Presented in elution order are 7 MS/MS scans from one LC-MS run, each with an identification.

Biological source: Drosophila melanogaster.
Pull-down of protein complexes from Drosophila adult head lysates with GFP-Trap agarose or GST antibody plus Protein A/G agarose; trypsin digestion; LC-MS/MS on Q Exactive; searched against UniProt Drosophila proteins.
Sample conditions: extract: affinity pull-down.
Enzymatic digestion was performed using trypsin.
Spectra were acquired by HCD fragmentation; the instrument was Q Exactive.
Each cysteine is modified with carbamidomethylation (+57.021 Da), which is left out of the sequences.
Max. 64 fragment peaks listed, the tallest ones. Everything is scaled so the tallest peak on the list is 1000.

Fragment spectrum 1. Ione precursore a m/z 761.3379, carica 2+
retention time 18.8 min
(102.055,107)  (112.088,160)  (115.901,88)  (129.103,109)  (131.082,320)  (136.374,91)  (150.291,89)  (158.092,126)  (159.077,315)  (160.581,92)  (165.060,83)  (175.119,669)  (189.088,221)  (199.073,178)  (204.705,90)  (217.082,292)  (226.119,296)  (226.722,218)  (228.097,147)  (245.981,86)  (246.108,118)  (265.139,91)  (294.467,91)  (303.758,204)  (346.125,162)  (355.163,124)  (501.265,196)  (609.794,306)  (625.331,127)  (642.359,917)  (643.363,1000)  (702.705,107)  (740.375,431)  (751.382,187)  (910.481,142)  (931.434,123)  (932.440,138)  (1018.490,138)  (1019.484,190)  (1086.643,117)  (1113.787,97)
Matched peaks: 175.12: y1+ +R; 642.36: y5+; 1018.49: y9+; 159.08: b2+ +SA; 246.11: b3+ +S; 158.09: y1-NH3+; 625.33: y5-NH3+; 228.10: b3-H2O+; 131.08: a2+; 346.13: SEE internal; 102.06: imm(E); 112.09: imm(R-NH3)
ID: SASEESSSDPQLER
Conf.: fairly high
Alternatives: -
Measured neutral mass: 1520.661 Da | Order taken from the database: S1-A2, S6-D9, P10-E13

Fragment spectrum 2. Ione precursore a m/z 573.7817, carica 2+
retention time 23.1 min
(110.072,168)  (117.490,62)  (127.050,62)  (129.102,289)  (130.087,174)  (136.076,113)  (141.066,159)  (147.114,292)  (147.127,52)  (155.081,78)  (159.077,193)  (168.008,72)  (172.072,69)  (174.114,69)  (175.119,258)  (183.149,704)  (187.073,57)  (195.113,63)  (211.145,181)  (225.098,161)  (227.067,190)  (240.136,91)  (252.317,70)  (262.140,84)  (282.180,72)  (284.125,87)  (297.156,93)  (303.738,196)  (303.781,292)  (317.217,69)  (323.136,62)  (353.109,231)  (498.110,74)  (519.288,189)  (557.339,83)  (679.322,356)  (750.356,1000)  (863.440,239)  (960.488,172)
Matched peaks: 175.12: y1+ +R; 519.29: y5+; 679.32: y6+ +C; 750.36: y7+ +A; 863.44: y8+ +I; 960.49: y9+ +P; 187.07: b2+ +GE; 284.13: b3+ +P; 159.08: a2+; 282.18: PIA internal
ID: GEPIACGSTVR
Conf.: high
Alternatives: -
Measured neutral mass: 1145.549 Da | Order taken from the database: G1-E2, G7-V10

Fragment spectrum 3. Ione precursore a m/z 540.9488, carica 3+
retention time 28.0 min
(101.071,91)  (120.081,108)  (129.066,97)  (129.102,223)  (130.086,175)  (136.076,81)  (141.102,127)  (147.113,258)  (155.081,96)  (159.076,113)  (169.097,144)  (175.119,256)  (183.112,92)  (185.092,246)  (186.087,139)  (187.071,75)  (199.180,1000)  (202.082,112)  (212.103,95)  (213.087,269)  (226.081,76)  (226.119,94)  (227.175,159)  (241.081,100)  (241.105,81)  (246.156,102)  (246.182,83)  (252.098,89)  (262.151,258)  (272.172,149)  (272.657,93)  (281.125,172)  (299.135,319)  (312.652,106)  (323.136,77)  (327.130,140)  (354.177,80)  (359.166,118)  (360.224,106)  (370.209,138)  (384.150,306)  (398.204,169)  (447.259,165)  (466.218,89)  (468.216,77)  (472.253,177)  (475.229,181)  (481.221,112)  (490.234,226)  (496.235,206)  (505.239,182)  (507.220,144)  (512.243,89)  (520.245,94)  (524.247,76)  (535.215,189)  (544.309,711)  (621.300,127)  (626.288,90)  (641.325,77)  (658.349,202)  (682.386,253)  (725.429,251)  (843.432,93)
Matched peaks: 147.11: y1+ +K; 246.18: y2+ +V; 360.22: y3+ +N; 447.26: y4+ +S; 544.31: y5+ +P; 272.66: y5++; 658.35: y6+ +N; 843.43: y8+ +GQ; 227.18: b2+ +II; 129.10: y1-H2O+; 130.09: y1-NH3+; 641.33: y6-NH3+; 199.18: a2+; 226.12: GPA internal; 281.13: NPS-H2O internal; 299.14: NPS internal; 327.13: PDN internal; 354.18: PAGQ internal; 384.15: PDNG internal; 398.20: PSNV internal; 101.07: imm(Q)
ID: IIPDNGPAGQNPSNVK
Conf.: high
Alternatives: -
Measured neutral mass: 1619.825 Da | Order taken from the database: P3-A8, G9-Q10

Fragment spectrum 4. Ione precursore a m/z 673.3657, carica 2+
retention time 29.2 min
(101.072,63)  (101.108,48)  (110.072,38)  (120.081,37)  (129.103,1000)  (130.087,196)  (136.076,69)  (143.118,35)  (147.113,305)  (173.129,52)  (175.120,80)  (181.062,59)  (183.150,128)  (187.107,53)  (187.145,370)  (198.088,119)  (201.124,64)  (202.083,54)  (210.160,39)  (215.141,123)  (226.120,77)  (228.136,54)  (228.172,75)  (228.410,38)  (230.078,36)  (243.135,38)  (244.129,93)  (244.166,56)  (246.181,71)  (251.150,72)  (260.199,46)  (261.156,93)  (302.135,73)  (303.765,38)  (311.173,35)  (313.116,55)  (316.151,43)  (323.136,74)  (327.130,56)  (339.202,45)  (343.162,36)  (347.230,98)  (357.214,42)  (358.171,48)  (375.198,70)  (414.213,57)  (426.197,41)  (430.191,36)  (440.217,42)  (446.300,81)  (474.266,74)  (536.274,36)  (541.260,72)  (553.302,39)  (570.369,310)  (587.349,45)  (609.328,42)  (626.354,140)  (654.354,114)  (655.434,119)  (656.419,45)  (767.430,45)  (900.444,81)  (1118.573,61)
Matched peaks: 147.11: y1+ +K; 246.18: y2+ +V; 347.23: y3+ +T; 446.30: y4+ +V; 1118.57: y10+; 609.33: y11++ +V; 228.17: b2+ +KV; 357.21: b3+ +E; 900.44: b8+; 129.10: y1-H2O+; 130.09: y1-NH3+; 210.16: b2-H2O+; 339.20: b3-H2O+; 541.26: b5-NH3+; 654.35: b6-NH3+; 101.11: a1+; 316.15: VES internal; 343.16: LND internal
ID: KVESNLNDVTVK
Conf.: fairly high
Alternatives: -
Measured neutral mass: 1344.717 Da | Order taken from the database: S4-D8

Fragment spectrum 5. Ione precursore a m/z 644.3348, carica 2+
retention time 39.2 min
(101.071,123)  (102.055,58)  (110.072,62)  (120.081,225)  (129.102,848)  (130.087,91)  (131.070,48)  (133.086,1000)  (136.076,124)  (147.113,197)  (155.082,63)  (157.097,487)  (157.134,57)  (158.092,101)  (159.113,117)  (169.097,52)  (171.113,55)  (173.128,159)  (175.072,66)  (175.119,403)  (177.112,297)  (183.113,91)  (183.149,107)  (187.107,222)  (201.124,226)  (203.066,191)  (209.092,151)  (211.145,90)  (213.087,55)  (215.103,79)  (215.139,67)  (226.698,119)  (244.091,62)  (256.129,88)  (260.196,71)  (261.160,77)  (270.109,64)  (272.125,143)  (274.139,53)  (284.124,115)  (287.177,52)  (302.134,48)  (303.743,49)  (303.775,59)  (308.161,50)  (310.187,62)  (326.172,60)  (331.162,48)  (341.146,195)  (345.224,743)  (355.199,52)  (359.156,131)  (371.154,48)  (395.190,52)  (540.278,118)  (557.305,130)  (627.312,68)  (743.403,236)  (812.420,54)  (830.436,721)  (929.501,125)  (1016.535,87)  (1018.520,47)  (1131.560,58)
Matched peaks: 175.12: y1+ +R; 345.22: y3+ +GL; 557.31: y5+ +PD; 743.40: y7+ +VS; 830.44: y8+ +S; 929.50: y9+ +V; 1016.54: y10+ +S; 1131.56: y11+ +D; 157.10: b2+ +GV; 272.13: b3+ +D; 359.16: b4+ +S; 158.09: y1-NH3+; 540.28: y5-NH3+; 627.31: y6-NH3+; 812.42: y8-H2O+; 341.15: b4-H2O+; 129.10: a2+; 331.16: a4+; 159.11: SV-CO internal; 169.10: SV-H2O internal; 171.11: GL internal; 175.07: DS-CO internal; 187.11: SV internal; 203.07: DS internal; 213.09: PD internal; 215.10: VD internal; 256.13: SVS-H2O internal; 270.11: PDG internal; 274.14: SVS internal; 284.12: VDS-H2O internal; 302.13: VDS internal
ID: GVDSVSVSPDGLR
Conf.: fairly high
Alternatives: -
Measured neutral mass: 1286.655 Da | Order taken from the database: G1-V2, V7-S8, P9-D10, G11-L12

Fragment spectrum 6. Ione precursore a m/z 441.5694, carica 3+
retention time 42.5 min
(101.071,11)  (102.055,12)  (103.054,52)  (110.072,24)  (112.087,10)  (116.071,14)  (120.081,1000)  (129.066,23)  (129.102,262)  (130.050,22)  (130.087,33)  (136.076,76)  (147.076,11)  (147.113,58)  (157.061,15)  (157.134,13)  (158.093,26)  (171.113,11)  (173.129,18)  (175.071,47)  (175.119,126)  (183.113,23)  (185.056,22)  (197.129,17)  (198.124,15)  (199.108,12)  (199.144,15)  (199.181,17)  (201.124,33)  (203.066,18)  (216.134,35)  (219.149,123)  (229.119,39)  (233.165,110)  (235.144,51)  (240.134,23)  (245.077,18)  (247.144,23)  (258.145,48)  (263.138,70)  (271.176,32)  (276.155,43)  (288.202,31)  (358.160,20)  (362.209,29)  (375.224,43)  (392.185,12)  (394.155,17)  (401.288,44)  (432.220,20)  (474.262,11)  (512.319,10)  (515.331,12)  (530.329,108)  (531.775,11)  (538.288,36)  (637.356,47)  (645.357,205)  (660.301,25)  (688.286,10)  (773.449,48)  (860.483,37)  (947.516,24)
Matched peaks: 175.12: y1+ +R; 288.20: y2+ +I; 401.29: y3+ +I; 530.33: y4+ +E; 645.36: y5+ +D; 773.45: y6+ +K; 860.48: y7+ +S; 947.52: y8+ +S; 474.26: y8++; 531.78: y9++ +D; 158.09: y1-NH3+; 271.18: y2-NH3+; 512.32: y4-H2O+; 233.17: a2+; 147.08: SS-CO internal; 157.06: SS-H2O internal; 175.07: SS internal; 185.06: DS-H2O internal; 198.12: SK-H2O internal; 201.12: LD-CO internal; 203.07: DS internal; 216.13: SK internal; 229.12: LD internal; 245.08: DE internal; 358.16: DEI internal; 102.06: imm(E); 112.09: imm(R-NH3); 120.08: imm(F)
ID: FLDSSKDEIIR
Conf.: high
Alternatives: -
Measured neutral mass: 1321.686 Da | Order taken from the database: F1-L2

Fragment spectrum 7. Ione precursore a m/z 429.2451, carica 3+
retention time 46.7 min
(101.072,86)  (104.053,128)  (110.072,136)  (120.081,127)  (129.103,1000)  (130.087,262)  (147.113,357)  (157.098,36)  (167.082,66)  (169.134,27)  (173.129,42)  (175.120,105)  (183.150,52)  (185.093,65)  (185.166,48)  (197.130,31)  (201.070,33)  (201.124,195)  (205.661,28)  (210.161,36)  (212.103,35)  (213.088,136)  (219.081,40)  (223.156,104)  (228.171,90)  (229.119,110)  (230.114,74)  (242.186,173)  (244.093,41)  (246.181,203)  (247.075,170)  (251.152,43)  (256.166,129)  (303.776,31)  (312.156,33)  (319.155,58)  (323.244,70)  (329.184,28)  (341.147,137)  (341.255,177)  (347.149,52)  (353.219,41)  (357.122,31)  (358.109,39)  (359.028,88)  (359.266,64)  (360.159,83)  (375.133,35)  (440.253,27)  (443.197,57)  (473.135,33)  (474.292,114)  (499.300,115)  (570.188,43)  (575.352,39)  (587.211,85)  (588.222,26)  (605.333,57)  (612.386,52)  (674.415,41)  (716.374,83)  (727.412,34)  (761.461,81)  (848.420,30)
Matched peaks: 147.11: y1+ +K; 246.18: y2+ +V; 359.27: y3+ +I; 474.29: y4+ +D; 605.33: y5+ +M; 848.42: y7+ +DQ; 242.19: b2+ +LK; 341.26: b3+ +V; 129.10: y1-H2O+; 130.09: y1-NH3+; 228.17: y2-H2O+; 323.24: b3-H2O+; 312.16: VPD internal; 341.15: PDQ internal; 360.16: MDI internal; 375.13: DQM internal; 440.25: KVPD internal; 587.21: PDQMD internal; 101.07: imm(Q); 104.05: imm(M)
ID: LKVPDQMDIVK
Conf.: high
Alternatives: -
Measured neutral mass: 1284.713 Da | Order taken from the database: L1-K2, D5-Q6